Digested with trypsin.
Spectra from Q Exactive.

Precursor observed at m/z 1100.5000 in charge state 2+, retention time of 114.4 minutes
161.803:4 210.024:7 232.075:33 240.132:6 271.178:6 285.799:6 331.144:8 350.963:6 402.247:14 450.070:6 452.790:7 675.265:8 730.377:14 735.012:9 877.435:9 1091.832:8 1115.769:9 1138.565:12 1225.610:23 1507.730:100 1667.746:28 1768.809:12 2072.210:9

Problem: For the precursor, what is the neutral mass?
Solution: M = (m/z − 1.00728) × 2 = 2198.985 Da.

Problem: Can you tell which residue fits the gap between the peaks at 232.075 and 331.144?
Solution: Delta = 99.069; match: valine (V) (residue mass 99.068).

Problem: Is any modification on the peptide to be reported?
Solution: Yes, the peptide is modified: carbamidomethylation on C2 and carbamidomethylation on C6.

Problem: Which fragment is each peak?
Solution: 402.25 y3 +NIR | 730.38 y6 +NVD | 1138.57 y9 +FNF | 1225.61 y10 +S | 1507.73 y13 +PAN | 1667.75 y14 +C(cam) | 1768.81 y15 +T | 232.08 b2 +AC(cam) | 331.14 b3 +V | 271.18 y2-17 | 675.27 b6-18

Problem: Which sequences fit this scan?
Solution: AC(cam)VTTC(cam)PANSFNFNVDNIR [99%]

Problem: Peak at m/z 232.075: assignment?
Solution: m/z 232.075 is identified as b2, representing the first 2 residues (AC), charge 1+.

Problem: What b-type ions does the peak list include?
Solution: b2 and b3.

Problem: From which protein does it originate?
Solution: T-complex protein 1 subunit theta (cct-8, Q9N358), residues 185 to 203.

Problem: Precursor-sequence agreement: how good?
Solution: Theoretical m/z = 1100.4991, thus error = +0.8 ppm.